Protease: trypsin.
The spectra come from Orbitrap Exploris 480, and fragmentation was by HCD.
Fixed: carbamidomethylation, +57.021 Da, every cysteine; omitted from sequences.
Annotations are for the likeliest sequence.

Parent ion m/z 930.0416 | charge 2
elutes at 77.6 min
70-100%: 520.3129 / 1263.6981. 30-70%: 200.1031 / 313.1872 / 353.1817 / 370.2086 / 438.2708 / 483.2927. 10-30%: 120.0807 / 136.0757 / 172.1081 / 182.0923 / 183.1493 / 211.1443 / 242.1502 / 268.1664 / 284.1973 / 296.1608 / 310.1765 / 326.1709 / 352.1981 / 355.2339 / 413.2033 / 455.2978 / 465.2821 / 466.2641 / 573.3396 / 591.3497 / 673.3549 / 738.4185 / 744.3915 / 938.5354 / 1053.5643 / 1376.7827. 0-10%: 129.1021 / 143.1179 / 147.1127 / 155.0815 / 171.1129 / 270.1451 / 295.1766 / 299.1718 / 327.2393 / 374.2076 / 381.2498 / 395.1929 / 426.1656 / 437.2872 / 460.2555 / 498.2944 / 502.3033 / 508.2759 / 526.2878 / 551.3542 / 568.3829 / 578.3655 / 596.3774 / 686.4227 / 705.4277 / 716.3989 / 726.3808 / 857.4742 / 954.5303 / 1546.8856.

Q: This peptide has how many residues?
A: It has 17 residues.

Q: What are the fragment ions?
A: imm. F (120.0807), y1-H2O+ (129.1021), imm. Y (136.0757), internal-IG-CO (143.1179), y1+ (147.1127), internal-IG (171.1129), a2+ (172.1081), b2-H2O+ (182.0923), internal-IP-CO (183.1493), b2+ (200.1031), internal-IP (211.1443), internal-AIG (242.1502), internal-IGI (284.1973), b3-H2O+ (295.1766), b3-NH3+ (296.1608), y2+ (310.1765), b3+ (313.1872), internal-PID (326.1709), b4-H2O+ (352.1981), b4-NH3+ (353.1817), internal-AIGI (355.2339), b4+ (370.2086), internal-PIY (374.2076), internal-GIIP (381.2498), internal-PIDS (413.2033), a5+ (455.2978), b5-H2O+ (465.2821), b5-NH3+ (466.2641), b5+ (483.2927), y4-H2O+ (502.3033), y4+ (520.3129), internal-PIDSI (526.2878), a6+ (568.3829), b6-H2O+ (578.3655), y5+ (591.3497), b6+ (596.3774), internal-PIDSIF (673.3549), y6+ (738.4185), y8+ (938.5354), y9+ (1053.5643), y11+ (1263.6981), y12+ (1376.7827), y14+ (1546.8856)

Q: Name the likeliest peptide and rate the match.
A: {"QAIGIIPIDSIFAPIYK": "very strong"}

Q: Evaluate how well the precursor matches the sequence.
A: theoretical_mz=930.0375; error=+4.4 ppm.

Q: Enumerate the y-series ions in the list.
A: y1, y2, y4, y5, y6, y8, y9, y11, y12 and y14.